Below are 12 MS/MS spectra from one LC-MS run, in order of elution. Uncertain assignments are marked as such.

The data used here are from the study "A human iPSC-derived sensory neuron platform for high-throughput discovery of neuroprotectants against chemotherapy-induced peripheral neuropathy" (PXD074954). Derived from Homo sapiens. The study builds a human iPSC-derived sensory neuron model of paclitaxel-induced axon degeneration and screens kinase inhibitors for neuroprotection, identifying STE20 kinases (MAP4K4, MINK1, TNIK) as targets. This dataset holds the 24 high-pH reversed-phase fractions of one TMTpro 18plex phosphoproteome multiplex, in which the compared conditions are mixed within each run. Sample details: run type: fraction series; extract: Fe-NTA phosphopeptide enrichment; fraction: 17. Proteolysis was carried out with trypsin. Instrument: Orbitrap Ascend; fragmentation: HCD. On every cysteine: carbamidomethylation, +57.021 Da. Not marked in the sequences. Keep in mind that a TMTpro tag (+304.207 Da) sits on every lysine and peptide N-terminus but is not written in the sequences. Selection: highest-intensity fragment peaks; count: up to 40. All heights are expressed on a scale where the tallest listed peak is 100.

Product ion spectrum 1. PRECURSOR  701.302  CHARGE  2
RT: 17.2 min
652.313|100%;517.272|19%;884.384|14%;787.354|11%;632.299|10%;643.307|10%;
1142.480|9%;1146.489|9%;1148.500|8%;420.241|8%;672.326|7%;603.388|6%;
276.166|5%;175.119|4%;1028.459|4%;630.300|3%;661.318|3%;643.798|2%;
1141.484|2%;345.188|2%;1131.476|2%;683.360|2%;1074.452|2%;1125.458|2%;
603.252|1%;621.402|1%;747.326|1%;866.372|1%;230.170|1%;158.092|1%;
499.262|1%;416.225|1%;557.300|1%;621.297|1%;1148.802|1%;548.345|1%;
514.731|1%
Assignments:
- p-H3PO4++, 652.31
- y5-H3PO4+, 517.27
- y8-H3PO4+, 884.38
- b4+, 787.35
- y6-H3PO4+, 632.30
- b1+, 420.24
- b3+, 672.33
- y2+, 276.17
- y1+, 175.12
- b7-H3PO4+, 1028.46
- y3-H3PO4+, 345.19
- y7-H3PO4+, 747.33
- y1-NH3+, 158.09
- y4-H3PO4+, 416.23
- b2+, 557.30
- b7-H3PO4++, 514.73
Possible peptides: {"DHDDTAS(ph)TR": "near certain, 98%"}
Modified residues: phosphorylation on S7
Chemical formula: C46[13C]7H86N15[15N]2O25P
Protein: Homeobox protein Meis1 (MEIS1, O00470)

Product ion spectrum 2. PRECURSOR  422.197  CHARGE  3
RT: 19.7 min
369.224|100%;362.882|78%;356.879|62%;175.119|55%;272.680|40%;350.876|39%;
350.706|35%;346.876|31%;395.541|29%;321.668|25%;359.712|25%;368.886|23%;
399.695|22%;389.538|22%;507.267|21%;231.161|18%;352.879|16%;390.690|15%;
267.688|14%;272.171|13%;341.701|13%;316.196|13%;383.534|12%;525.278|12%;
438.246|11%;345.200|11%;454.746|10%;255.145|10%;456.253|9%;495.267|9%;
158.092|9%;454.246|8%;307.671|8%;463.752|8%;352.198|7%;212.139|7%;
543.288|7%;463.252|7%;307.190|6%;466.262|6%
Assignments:
- y3+, 369.22
- y1+, 175.12
- b2-H3PO4++, 272.68
- b2++, 321.67
- b4-H3PO4++, 399.70
- p-H3PO4+++, 389.54
- b1++, 231.16
- y2+, 272.17
- b3-H3PO4++, 316.20
- y5-H3PO4+, 525.28
- y4-H3PO4+, 438.25
- y2-NH3+, 255.15
- y1-NH3+, 158.09
- y3-NH3+, 352.20
Possible peptides: {"RT(ph)SS(ph)PPR": "very likely, 95%"}
Modified residues: phosphorylation on T2 and phosphorylation on S4
Chemical formula: C40[13C]7H84N14[15N]2O20P2
Protein: Serine/arginine repetitive matrix protein 1 (SRRM1, Q8IYB3)

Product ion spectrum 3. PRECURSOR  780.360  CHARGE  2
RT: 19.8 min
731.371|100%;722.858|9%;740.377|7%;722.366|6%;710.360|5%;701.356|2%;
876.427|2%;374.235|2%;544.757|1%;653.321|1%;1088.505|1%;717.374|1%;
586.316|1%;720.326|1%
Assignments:
- p-H3PO4++, 731.37
- y9+, 876.43
- y11++, 544.76
- y11+, 1088.51
- b3-H3PO4+, 586.32
- y8+, 720.33
Possible peptides: {"S(ph)PDREASGSGGR": "very likely, 90%"}
Modified residues: phosphorylation on S1
Chemical formula: C52[13C]7H100N19[15N]2O26P
Protein: NF-kappa-B-activating protein (NKAP, Q8N5F7)

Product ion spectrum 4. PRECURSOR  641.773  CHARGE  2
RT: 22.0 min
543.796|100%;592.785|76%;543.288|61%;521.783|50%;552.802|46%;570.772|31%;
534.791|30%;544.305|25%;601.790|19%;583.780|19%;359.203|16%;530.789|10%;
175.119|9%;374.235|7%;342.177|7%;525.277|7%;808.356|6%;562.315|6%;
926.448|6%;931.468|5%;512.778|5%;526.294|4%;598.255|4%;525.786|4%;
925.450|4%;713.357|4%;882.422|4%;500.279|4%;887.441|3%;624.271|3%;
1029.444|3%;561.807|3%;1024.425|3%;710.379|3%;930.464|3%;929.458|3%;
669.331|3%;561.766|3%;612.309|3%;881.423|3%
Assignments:
- p-H3PO4++, 592.79
- y5+, 543.29
- y3+, 359.20
- y1+, 175.12
- y3-NH3+, 342.18
- y5-H2O+, 525.28
- y7-H3PO4+, 713.36
- y6-H3PO4+, 612.31
Possible peptides: {"S(ph)TS(ph)PSPSR": "likely, 65%", "S(ph)TSPS(ph)PSR": "long shot, 30%"}

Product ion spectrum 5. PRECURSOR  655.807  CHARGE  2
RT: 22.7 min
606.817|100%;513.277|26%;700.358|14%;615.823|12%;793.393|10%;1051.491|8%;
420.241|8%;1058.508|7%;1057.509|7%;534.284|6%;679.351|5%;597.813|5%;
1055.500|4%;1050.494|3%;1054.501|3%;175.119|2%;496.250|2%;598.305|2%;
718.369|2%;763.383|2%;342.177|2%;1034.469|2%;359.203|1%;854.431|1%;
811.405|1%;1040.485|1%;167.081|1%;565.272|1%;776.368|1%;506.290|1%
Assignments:
- p-H3PO4++, 606.82
- y5+, 513.28
- b4-H3PO4+, 700.36
- y8-H3PO4+, 793.39
- b1+, 420.24
- b2+, 534.28
- y7-H3PO4+, 679.35
- y1+, 175.12
- y5-NH3+, 496.25
- y3-NH3+, 342.18
- y3+, 359.20
- b6-H3PO4+, 854.43
- a2+, 506.29
Possible peptides: {"DNPS(ph)PGPSR": "near certain, 99%"}
Modified residues: phosphorylation on S4
Chemical formula: C45[13C]7H85N14[15N]2O21P
Protein: Cell death regulator Aven (AVEN, Q9NQS1)

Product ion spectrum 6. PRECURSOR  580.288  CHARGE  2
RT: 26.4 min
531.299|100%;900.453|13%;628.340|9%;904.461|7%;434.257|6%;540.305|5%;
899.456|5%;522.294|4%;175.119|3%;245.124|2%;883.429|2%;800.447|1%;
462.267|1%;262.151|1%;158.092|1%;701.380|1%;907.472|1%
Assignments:
- p-H3PO4++, 531.30
- y6-H3PO4+, 628.34
- b1+, 434.26
- y1+, 175.12
- y2-NH3+, 245.12
- b5-H3PO4+, 800.45
- y4+, 462.27
- y2+, 262.15
- y1-NH3+, 158.09
- b4-H3PO4+, 701.38
Possible peptides: {"EPS(ph)TVSR": "near certain, 98%"}
Modified residues: phosphorylation on S3
Chemical formula: C39[13C]7H80N11[15N]2O19P
Protein: Microtubule-associated protein 2 (MAP2, P11137)

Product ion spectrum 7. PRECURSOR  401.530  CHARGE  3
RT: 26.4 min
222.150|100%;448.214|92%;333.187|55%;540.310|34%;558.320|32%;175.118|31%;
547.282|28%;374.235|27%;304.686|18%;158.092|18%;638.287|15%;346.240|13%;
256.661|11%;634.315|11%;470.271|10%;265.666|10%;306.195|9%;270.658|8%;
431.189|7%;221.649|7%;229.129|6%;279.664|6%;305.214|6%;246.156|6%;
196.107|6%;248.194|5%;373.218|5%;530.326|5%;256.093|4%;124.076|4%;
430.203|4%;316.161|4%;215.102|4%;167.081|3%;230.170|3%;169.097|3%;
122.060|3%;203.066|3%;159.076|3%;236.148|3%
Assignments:
- y4+, 448.21
- y3+, 333.19
- b3-H3PO4+, 558.32
- y1+, 175.12
- y5+, 547.28
- y1-NH3+, 158.09
- b3-H2O+, 638.29
- y6+, 634.32
- y4-NH3+, 431.19
- y2-NH3+, 229.13
- cleaved tag, 305.21
- y2+, 246.16
- y4-H2O+, 430.20
- y3-NH3+, 316.16
- internal-VD, 215.10
- internal-DS, 203.07
- internal-SA, 159.08
Possible peptides: {"S(ph)PSVDSAR": "near certain, 99%"}
Modified residues: phosphorylation on S1
Chemical formula: C40[13C]7H81N12[15N]2O20P
Protein: Splicing regulator ARVCF (ARVCF, O00192)

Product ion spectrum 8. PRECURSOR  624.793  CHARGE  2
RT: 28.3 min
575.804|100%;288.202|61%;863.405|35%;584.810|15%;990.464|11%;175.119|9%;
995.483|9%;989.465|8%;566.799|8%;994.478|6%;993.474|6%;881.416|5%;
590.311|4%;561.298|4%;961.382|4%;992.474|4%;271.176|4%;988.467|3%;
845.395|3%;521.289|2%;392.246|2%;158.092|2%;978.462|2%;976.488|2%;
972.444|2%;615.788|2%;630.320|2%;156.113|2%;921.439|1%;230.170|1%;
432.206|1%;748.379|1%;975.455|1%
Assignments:
- p-H3PO4++, 575.80
- y2+, 288.20
- b6-H3PO4+, 863.41
- y1+, 175.12
- b3-H3PO4+, 590.31
- y5+, 561.30
- b6+, 961.38
- y2-NH3+, 271.18
- b2+, 521.29
- b1+, 392.25
- y1-NH3+, 158.09
- b7-H3PO4+, 976.49
- p-H2O++, 615.79
- y6-H3PO4+, 630.32
- b5-H3PO4+, 748.38
Possible peptides: {"SES(ph)GTDLR": "near certain, 98%"}
Modified residues: phosphorylation on S3
Chemical formula: C41[13C]7H83N12[15N]2O22P
Protein: Transcriptional repressor NF-X1 (NFX1, Q12986)

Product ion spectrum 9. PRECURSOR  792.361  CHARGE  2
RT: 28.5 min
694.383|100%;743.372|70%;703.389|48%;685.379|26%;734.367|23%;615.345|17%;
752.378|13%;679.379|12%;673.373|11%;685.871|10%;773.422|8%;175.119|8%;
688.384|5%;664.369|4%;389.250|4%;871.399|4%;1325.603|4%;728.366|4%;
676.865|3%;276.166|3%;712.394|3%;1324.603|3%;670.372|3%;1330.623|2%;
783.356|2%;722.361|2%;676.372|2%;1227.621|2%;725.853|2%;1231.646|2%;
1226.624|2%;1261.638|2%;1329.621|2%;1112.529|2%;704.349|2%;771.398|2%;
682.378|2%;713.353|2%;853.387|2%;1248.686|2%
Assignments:
- p-H3PO4++, 743.37
- y5+, 615.35
- y1+, 175.12
- y3+, 389.25
- b5-H3PO4+, 871.40
- y2+, 276.17
- p-H2O++, 783.36
- y7-H3PO4+, 771.40
Possible peptides: {"S(ph)SRSS(ph)PELTR": "toss-up, 60%", "SS(ph)RSS(ph)PELTR": "long shot, 25%", "S(ph)SRS(ph)SPELTR": "long shot, 5%"}
Protein: Serine/arginine repetitive matrix protein 2 (SRRM2, Q9UQ35)

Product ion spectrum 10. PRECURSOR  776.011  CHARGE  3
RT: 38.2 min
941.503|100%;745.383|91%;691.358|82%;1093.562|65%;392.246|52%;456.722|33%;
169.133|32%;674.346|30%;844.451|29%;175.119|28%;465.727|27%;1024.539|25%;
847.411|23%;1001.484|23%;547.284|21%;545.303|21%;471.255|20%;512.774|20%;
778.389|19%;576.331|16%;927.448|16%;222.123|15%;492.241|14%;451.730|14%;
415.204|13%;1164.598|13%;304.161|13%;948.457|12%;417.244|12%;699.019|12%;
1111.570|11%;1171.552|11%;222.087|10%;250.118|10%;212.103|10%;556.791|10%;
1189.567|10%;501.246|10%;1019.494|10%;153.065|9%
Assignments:
- y8+, 941.50
- y6+, 745.38
- b4+, 691.36
- b1+, 392.25
- y5+, 674.35
- y7+, 844.45
- y1+, 175.12
- y9-H3PO4+, 1024.54
- b6-H3PO4+, 847.41
- y4+, 545.30
- y8++, 471.26
- y9-H3PO4++, 512.77
- b5+, 778.39
- b3+, 576.33
- y2+, 304.16
- b7-H3PO4+, 948.46
- y3+, 417.24
- y10-H3PO4+, 1111.57
- b8-H3PO4+, 1019.49
Possible peptides: {"SPSDSS(ph)TAST(ph)PVAEQIER": "likely, 70%", "SPSDSST(ph)AST(ph)PVAEQIER": "long shot, 20%"}
Protein: Drebrin (DBN1, Q16643)

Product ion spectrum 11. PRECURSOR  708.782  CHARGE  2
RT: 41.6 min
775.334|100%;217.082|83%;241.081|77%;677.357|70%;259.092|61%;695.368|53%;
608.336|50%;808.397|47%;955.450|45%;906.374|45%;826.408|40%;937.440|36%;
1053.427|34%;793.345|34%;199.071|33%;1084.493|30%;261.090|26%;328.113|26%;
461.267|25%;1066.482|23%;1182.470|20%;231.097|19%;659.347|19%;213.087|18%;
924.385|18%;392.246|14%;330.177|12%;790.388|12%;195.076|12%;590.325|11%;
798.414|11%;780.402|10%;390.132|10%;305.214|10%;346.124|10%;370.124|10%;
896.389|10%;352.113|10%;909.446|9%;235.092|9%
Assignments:
- b4-H2O+, 775.33
- y2-H2O+, 217.08
- internal-EE-H2O, 241.08
- internal-EE, 259.09
- b4-H3PO4+, 695.37
- b3-H3PO4+, 608.34
- b6-H3PO4+, 955.45
- b5-H2O+, 906.37
- b5-H3PO4+, 826.41
- b6+, 1053.43
- b4+, 793.35
- b7-H3PO4+, 1084.49
- internal-ME, 261.09
- b2-H3PO4+, 461.27
- b7+, 1182.47
- internal-EE-CO, 231.10
- b5+, 924.39
- b1+, 392.25
- internal-MEE, 390.13
- cleaved tag, 305.21
- y3-H2O+, 346.12
- a5+, 896.39
- y2+, 235.09
Possible peptides: {"SS(ph)FSMEEES": "near certain, 98%"}
Modified residues: phosphorylation on S2
Chemical formula: C49[13C]7H87N10[15N]2O26PS
Protein: Transcription factor E3 (TFE3, P19532)

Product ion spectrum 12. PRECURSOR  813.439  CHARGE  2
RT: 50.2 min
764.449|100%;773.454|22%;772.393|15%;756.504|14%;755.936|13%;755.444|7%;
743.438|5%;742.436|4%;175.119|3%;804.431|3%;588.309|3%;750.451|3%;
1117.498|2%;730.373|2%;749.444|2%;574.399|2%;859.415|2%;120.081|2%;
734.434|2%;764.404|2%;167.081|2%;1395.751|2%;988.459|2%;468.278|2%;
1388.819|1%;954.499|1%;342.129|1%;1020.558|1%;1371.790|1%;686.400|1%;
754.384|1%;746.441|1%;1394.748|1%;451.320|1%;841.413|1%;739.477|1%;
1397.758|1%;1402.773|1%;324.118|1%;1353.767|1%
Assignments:
- p-H3PO4++, 764.45
- y7+, 772.39
- b4-H3PO4+, 756.50
- y1+, 175.12
- p-H2O++, 804.43
- y5+, 588.31
- b2+, 574.40
- y9-H3PO4+, 954.50
- b6-H2O+, 1020.56
- y7-H2O+, 754.38
- y8-H3PO4+, 841.41
- b10-H3PO4+, 1353.77
Possible peptides: {"LRLS(ph)PSPTSQR": "near certain, 99%"}
Modified residues: phosphorylation on S4
Chemical formula: C60[13C]7H118N19[15N]2O23P
Protein: Prelamin-A/C (LMNA, P02545)